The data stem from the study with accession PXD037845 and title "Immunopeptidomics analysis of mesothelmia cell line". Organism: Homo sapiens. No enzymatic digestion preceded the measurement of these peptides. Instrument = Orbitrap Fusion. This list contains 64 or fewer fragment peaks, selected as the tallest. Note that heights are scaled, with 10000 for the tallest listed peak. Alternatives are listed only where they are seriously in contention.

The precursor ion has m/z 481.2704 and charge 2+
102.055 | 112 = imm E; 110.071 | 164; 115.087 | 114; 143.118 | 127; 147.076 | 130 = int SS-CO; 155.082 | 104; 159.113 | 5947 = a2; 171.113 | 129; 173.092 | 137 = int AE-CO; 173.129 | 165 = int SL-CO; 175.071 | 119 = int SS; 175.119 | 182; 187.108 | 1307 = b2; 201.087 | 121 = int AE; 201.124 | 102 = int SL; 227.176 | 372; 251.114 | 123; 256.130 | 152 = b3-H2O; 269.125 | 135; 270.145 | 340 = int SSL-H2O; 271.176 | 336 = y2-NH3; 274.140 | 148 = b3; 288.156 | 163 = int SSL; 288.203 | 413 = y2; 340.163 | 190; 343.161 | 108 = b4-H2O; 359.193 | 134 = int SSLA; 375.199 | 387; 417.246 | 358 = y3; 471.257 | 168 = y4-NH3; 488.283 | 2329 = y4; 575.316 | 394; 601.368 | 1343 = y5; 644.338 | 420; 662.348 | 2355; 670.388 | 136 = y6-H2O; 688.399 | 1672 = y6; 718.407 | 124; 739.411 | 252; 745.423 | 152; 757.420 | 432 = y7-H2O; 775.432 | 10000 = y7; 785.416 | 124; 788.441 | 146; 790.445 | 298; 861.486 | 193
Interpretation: SVSSLAERL - very high
Share of listed intensity explained: 80%
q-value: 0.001
Protein match: Anaphase-promoting complex subunit 1 (ANAPC1, Q9H1A4)
Residues: 922-930
Organism: Homo sapiens
Neutral mass: 960.526 Da